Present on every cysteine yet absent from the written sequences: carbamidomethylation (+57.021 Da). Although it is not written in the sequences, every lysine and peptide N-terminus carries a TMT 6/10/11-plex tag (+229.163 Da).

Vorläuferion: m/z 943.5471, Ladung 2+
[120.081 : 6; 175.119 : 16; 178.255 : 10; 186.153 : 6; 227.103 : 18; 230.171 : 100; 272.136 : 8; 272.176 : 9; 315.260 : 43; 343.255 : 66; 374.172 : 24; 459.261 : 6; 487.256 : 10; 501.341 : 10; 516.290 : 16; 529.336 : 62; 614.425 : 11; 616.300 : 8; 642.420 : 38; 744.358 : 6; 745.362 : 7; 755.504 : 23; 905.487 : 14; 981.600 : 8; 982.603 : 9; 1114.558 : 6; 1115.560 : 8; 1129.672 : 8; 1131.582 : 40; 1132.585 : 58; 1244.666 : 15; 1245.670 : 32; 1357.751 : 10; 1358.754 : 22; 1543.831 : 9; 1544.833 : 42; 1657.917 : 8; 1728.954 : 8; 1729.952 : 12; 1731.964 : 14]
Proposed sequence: IWILPEFIEQVNR [0.99]
Elemental formula: C87[13C]4H141N20[15N]O22
Intensity explained: 71%
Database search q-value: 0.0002
Protein: Uncharacterized protein (Dhaf_0837, B8FX14)
Location: 129-141
Organism: Desulfitobacterium hafniense
Order not shown by the fragments: P5-E6, F7-E9, Q10-N12
Assignments:
mz,ion
175.119,y1
516.290,y4
905.487,y7
1131.582,y9
1244.666,y10
1357.751,y11
1543.831,y12
343.255,b1
529.336,b2
642.420,b3
755.504,b4
981.600,b6
272.136,y2-17
1114.558,y9-17
315.260,a1
501.341,a2
614.425,a3
227.103,internal PE
374.172,internal PEF
487.256,internal LPEF
616.300,internal PEFIE
744.358,internal PEFIEQ
120.081,immonium F
230.171,whole tag
982.603,b6 iso1
1115.560,y9-17 iso1

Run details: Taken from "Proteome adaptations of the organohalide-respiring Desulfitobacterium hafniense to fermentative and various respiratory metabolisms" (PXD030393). The sample was prepared from Desulfitobacterium hafniense DCB-2. Sample details: strain: DCB-2; material: cells; extract: OFF-Gel peptide fraction; fraction: 02. Digestion: trypsin. Instrument: Orbitrap Fusion Lumos, HCD.